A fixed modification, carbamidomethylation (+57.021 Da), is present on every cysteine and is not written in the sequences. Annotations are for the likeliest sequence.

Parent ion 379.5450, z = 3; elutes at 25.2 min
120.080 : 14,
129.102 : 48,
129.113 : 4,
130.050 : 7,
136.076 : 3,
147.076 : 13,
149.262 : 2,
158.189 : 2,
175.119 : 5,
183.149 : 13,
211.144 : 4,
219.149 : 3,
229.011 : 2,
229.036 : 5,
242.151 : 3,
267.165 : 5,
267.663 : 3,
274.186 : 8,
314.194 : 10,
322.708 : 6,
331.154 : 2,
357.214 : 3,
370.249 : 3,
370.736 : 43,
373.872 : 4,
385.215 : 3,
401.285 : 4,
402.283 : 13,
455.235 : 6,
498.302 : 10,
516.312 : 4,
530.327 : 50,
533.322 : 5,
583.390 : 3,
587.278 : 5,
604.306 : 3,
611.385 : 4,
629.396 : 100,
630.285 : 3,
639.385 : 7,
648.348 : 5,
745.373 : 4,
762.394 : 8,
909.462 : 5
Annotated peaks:
175.119 y1
274.186 y2
402.283 y3
533.322 y4
267.165 y4++
648.348 y5
762.394 y6
909.462 y7
455.235 y7++
604.306 b5
745.373 y6-NH3
211.144 b2-NH3
587.278 b5-NH3
373.872 parent-NH3+++
120.080 immonium F
129.113 immonium R
Matches:
* KVFNDMKVR, 0.99
Modifications: none
Formula: C50H85N15O13S
Theoretical neutral mass: 1135.6172 Da
Precursor mass error: -3.5 ppm
Explained intensity: 21%
Backbone bonds with an ion: 7 of 8
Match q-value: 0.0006
Observed mass: 1135.613 Da

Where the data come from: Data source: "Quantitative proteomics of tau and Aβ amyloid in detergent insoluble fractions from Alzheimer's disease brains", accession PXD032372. This sample is of Homo sapiens origin. Conditions of this sample: material: frontal cortex; clinical group: Alzheimer's disease. The proteins had been digested by Lys-N. Mass spectrometer: Orbitrap Eclipse. Fragmentation method: HCD.